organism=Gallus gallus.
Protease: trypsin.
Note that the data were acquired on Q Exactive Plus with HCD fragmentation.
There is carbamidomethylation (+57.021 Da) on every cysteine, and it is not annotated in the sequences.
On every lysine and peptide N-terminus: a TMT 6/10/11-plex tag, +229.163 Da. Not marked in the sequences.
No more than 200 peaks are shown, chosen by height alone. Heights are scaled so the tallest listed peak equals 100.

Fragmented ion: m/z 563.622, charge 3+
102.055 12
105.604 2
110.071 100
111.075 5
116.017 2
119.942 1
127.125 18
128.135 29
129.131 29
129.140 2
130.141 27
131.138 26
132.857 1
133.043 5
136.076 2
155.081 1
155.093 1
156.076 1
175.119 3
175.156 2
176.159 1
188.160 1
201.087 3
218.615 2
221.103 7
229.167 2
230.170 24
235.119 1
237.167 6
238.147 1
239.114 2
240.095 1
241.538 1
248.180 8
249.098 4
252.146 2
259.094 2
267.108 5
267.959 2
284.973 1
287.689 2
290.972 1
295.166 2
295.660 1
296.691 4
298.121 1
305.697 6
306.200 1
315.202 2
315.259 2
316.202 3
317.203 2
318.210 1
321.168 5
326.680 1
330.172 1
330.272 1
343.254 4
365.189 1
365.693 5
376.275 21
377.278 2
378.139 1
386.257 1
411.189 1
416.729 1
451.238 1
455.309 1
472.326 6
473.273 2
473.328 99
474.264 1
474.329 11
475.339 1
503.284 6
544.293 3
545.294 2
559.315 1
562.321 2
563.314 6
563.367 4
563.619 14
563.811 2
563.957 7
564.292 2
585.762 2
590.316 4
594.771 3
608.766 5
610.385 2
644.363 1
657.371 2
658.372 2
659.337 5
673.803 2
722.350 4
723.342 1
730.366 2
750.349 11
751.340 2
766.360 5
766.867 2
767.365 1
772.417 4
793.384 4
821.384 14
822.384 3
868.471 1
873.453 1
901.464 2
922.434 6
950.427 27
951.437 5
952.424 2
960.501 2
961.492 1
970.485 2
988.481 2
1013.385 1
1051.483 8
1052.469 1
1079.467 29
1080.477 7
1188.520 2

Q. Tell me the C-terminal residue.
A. K = lysine.

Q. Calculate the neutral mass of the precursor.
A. 1687.844 Da, the result of (m/z minus 1.00728) times 3.

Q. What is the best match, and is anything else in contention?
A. LCSCAEEHPK
Probability correct: 99%
Other candidates: none found

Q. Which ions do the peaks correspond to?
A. imm E (102.06), imm H (110.07), imm H isotope (111.08), reporter ion (127.13), reporter ion (128.14), reporter ion (129.13), reporter ion (129.14), reporter ion (130.14), reporter ion (131.14), imm C(cam) (133.04), int(AE) (201.09), tag ion (230.17), int(HP) (235.12), y2 2+ (237.17), int(EH-CO) (239.11), int(EH-H2O) (249.10), int(EE) (259.09), int(EH) (267.11), y3 2+ (305.70), y3 2+ isotope (306.20), a1 (315.26), b1 (343.25), y1 (376.28), y1 isotope (377.28), y2 (473.33), y2 isotope (474.33), b2 (503.28), prec 3+ (563.62), prec 3+ isotope (563.96), prec 3+ 2nd isotope (564.29), b3 (590.32), b8 2+ (608.77), y3 (610.39), y9 2+ (673.80), a4 (722.35), b4 (750.35), a5 (793.38), b5 (821.38), b5 isotope (822.38), y5 (868.47), a6 (922.43), b6 (950.43), b6 isotope (951.44), b7 (1079.47), b7 isotope (1080.48)

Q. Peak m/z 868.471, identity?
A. The peak at m/z 868.471 is assigned to y5, which represents the last 5 residues (EEHPK), charge 1+.

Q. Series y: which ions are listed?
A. y1, y2, y3, y5 and y9.